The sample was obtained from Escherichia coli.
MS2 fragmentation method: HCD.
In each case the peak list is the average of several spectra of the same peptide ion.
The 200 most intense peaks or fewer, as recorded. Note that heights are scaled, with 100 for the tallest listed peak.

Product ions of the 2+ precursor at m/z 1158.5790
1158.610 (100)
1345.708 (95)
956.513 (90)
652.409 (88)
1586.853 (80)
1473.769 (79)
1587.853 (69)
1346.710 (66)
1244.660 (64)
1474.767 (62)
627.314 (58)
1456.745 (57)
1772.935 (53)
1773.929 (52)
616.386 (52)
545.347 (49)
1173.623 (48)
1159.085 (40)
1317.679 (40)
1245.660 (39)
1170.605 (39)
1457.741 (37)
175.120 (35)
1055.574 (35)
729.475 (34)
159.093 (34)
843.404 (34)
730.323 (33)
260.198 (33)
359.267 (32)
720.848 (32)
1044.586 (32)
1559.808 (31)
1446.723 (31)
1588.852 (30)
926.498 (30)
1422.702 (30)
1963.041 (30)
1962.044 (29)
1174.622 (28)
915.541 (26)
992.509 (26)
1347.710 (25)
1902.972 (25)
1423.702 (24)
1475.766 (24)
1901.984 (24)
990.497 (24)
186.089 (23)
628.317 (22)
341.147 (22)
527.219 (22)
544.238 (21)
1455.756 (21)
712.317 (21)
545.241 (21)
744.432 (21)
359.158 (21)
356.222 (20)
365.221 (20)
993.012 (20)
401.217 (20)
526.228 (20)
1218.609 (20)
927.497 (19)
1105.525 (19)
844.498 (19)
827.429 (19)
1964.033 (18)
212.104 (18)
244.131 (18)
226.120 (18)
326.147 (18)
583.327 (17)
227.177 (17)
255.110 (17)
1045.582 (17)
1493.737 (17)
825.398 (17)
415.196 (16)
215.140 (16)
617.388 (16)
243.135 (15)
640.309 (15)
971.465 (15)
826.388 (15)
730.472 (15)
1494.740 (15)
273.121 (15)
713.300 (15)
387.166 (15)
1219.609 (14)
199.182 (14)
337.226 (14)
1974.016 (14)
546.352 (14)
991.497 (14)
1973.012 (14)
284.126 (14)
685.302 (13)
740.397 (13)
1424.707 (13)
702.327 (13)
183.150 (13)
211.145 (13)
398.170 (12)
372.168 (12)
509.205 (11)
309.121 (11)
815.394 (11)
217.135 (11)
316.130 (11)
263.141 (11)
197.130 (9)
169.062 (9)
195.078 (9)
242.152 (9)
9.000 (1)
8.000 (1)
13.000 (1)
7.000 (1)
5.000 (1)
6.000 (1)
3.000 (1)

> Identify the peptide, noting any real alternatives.
GQSAAEWLQTAEEADIAWVLK (high)

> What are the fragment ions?
ion	m/z
y12	1345.708
y14	1586.853
y13	1473.769
y14 13C	1587.853
y12 13C	1346.710
y11	1244.660
y13 13C	1474.767
y13-NH3	1456.745
y15	1772.935
y15 13C	1773.929
y5	616.386
y4	545.347
y10	1173.623
y11 13C	1245.660
y13-NH3 13C	1457.741
y6	729.475
immonium W	159.093
b8	843.404
b7	730.323
y2	260.198
y3	359.267
y9	1044.586
y14 13C2	1588.852
y10 13C	1174.622
y8	915.541
y12 13C2	1347.710
y16 13C	1902.972
y13 13C2	1475.766
y16	1901.984
b2	186.089
b6	544.238
y13-H2O	1455.756
b7-H2O	712.317
int(SAAE)	359.158
b6-H2O	526.228
y7	844.498
b4-H2O	326.147
b3-H2O	255.110
y9 13C	1045.582
b8-H2O	825.398
b5	415.196
y5 13C	617.388
b9	971.465
b8-H2O 13C	826.388
y6 13C	730.472
b3	273.121
b7-NH3	713.300
int(AEW)	387.166
y17 13C	1974.016
y4 13C	546.352
y17	1973.012
a7	702.327
b5-NH3	398.170
int(EW)	316.130
b2-NH3	169.062
int(LQ)	242.152

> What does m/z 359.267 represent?
m/z 359.267 = y3; the last 3 residues (VLK), charge 1+.